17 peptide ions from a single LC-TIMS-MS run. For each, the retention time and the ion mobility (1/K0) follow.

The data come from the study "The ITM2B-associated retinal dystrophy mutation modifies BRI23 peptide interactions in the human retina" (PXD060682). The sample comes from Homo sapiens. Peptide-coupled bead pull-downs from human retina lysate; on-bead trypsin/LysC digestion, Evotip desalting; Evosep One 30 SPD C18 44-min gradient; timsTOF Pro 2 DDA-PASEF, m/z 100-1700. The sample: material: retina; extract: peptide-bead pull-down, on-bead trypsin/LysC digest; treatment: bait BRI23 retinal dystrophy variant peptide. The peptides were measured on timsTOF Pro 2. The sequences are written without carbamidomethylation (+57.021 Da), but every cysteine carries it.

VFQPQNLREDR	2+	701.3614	14.8	1.009
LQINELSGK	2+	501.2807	19.2	0.848
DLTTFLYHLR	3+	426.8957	41.3	0.774
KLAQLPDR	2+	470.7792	10.7	0.812
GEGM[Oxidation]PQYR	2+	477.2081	11.0	0.804
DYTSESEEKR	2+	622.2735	5.9	0.914
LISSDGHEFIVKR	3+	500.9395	17.0	0.798
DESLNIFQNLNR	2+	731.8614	36.5	1.005
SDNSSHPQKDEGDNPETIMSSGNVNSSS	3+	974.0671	16.5	0.986
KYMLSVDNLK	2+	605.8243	22.5	0.966
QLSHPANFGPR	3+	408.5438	12.0	0.779
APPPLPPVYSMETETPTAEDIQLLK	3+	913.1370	41.3	1.127
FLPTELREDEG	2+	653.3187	24.1	0.955
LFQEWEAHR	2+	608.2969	20.7	0.929
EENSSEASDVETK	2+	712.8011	6.4	0.926
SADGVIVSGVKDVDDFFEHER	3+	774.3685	40.1	1.030
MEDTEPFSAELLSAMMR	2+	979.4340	42.4	1.175